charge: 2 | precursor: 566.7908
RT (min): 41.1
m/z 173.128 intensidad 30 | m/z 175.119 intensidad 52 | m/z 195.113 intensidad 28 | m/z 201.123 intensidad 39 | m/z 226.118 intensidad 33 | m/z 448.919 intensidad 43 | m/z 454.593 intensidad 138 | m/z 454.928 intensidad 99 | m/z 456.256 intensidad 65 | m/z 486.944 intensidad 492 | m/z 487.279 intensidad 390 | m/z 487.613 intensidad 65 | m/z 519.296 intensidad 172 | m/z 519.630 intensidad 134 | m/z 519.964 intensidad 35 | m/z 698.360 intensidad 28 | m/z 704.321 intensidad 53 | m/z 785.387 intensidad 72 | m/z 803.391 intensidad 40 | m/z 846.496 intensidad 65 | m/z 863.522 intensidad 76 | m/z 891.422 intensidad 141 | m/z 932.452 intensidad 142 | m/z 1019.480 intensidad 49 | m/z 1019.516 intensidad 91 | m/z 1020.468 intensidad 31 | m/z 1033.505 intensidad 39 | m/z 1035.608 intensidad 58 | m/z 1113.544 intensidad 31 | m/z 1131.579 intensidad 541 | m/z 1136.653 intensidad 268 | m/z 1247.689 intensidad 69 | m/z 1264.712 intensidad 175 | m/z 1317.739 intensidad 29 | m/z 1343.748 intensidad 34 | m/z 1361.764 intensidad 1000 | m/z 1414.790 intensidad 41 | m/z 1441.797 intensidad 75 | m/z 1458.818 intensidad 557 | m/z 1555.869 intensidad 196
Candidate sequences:
1) VTFSNQPSPR 0.90
Precursor mass error: -0.2 ppm | Matched intensity: 8% | Backbone bonds with an ion: 6 of 9 | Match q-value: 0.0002 | Neutral mass: 1131.567 Da | Residues whose order the peaks leave open: N5-Q6, P7-P9
Annotation:
y8 932.45
y7 785.39
y4 456.26
y1 175.12
b2 201.12
y9 1033.51
a2 173.13
y6 698.36

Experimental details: Conditions of this sample: organism: Cuerna striata; material: spermatostyles (pooled from several males); extract: SDS-PAGE gel slice, in-gel tryptic digest; fraction: gel slice 2. Digested with trypsin. Instrument = Orbitrap Fusion Lumos.